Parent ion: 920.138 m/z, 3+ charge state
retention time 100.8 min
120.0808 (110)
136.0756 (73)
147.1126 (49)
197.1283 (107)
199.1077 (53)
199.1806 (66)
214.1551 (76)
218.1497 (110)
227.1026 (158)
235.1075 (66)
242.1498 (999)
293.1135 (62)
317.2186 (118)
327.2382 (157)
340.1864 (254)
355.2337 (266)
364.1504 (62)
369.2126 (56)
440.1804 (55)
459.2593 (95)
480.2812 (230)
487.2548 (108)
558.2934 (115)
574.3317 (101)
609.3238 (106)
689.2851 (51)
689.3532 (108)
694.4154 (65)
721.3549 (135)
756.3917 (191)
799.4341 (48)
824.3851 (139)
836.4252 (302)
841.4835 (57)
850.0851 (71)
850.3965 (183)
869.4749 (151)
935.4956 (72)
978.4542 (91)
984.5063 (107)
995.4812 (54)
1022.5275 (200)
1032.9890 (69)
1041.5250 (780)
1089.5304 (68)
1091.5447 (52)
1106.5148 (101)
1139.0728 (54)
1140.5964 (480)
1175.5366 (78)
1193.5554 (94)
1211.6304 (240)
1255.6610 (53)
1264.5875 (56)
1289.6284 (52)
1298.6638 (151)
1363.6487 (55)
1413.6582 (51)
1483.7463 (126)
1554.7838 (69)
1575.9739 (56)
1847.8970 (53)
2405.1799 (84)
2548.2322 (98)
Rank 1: GAIIPELFAYEAGQSAVGDLFEYVAK
Probability: 0.99
Modifications: none
Formula: C129H192N28O39
Matched intensity: 67%
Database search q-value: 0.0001
Protein match: Ribulokinase (araB, P63549)
Position in protein: 313-338
Organism: Staphylococcus aureus
Neutral mass: 2757.392 Da
Residues whose order the peaks leave open: G1-I3, P5-L7, A9-E11, G13-Q14
Annotated peaks:
- 120.0808: Imm-F
- 136.0756: Imm-Y
- 147.1126: y1
- 199.1077: internal PE-CO
- 214.1551: a3
- 218.1497: y2
- 227.1026: internal PE
- 235.1075: internal AY
- 242.1498: b3
- 293.1135: internal YE
- 317.2186: y3
- 327.2382: a4
- 340.1864: internal IPE
- 355.2337: b4
- 364.1504: internal AYE
- 440.1804: internal FEY
- 480.2812: y4
- 487.2548: internal PELF
- 558.2934: internal PELFA
- 609.3238: y5
- 694.4154: b7
- 721.3549: internal PELFAY
- 756.3917: y6
- 841.4835: b8
- 869.4749: y7
- 984.5063: y8
- 1041.5250: y9
- 1140.5964: y10
- 1211.6304: y11
- 1298.6638: y12
- 1483.7463: y14
- 1554.7838: y15

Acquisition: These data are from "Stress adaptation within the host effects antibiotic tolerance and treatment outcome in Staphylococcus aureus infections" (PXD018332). Biological source: Staphylococcus aureus. Insoluble protein fraction digested with trypsin by microwave-assisted digestion (60°C, 30 min), dried, dissolved in 0.1% formic acid; nanoAcquity UPLC coupled to Q Exactive, HCD fragmentation. Peptides were produced with trypsin as the protease. MS/MS acquired on Q Exactive.